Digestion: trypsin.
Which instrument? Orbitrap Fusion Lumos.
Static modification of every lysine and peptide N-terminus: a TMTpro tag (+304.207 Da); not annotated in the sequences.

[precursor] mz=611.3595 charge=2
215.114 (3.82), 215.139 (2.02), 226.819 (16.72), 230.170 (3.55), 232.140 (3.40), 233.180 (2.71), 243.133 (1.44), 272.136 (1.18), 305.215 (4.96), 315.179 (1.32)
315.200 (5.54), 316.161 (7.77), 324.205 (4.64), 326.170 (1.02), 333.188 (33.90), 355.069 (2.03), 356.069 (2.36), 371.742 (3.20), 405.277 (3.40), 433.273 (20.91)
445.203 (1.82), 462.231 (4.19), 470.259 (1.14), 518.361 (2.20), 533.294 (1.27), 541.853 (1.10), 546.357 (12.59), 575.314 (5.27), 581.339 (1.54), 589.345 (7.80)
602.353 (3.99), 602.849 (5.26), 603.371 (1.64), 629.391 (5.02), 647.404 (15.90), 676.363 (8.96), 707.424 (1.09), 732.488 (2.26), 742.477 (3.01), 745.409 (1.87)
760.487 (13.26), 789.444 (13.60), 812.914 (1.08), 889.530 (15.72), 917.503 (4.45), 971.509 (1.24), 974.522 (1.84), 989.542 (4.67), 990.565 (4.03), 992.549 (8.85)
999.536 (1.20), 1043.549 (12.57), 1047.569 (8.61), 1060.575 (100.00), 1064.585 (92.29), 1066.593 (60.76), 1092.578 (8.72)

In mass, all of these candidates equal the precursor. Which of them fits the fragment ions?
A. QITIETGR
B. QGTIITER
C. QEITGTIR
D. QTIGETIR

Answer: A

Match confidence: 99%
Ion assignments: y2-NH3 at 215.114 | y2 at 232.140 | intact tag at 305.215 | y3-H2O at 315.179 | y3-NH3 at 316.161 | y3 at 333.188 | a1 at 405.277 | b1 at 433.273 | y4-NH3 at 445.203 | y4 at 462.231 | a2 at 518.361 | b2 at 546.357 | y5 at 575.314 | precursor-H2O++ at 602.353 | precursor-NH3++ at 602.849 | b3-H2O at 629.391 | b3 at 647.404 | y6 at 676.363 | a4 at 732.488 | b4-H2O at 742.477 | b4 at 760.487 | y7 at 789.444 | b5 at 889.530